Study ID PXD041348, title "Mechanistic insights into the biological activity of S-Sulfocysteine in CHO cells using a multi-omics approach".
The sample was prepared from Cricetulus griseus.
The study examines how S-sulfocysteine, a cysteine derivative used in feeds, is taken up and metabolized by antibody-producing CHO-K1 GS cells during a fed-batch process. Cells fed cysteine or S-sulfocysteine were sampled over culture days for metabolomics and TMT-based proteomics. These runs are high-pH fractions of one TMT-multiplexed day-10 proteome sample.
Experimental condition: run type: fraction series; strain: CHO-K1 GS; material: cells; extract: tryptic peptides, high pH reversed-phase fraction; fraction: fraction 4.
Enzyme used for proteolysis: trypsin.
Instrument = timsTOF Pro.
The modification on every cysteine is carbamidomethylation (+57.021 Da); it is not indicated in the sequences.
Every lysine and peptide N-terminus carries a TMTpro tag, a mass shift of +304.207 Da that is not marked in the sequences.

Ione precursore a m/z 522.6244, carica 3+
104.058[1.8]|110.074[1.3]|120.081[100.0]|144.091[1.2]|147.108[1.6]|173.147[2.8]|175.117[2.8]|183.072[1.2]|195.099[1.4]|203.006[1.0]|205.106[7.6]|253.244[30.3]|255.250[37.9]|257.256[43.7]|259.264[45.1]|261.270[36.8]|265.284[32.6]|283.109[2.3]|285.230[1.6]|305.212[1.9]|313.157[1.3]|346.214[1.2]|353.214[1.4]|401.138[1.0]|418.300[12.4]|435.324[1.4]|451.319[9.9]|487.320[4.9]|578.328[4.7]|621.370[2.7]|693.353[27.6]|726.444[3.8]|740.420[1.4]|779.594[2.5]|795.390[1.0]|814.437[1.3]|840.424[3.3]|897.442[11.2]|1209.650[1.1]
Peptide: LCDFGFAK
Confidence: possible
Next best: ICDFGFAK - possible
Measured neutral mass: 1564.851 Da
Peak identities (first sequence):
120.081  F immonium
305.212  cleaved tag
418.300  b1
451.319  y1
578.328  b2
693.353  b3
726.444  y4
840.424  b4
897.442  b5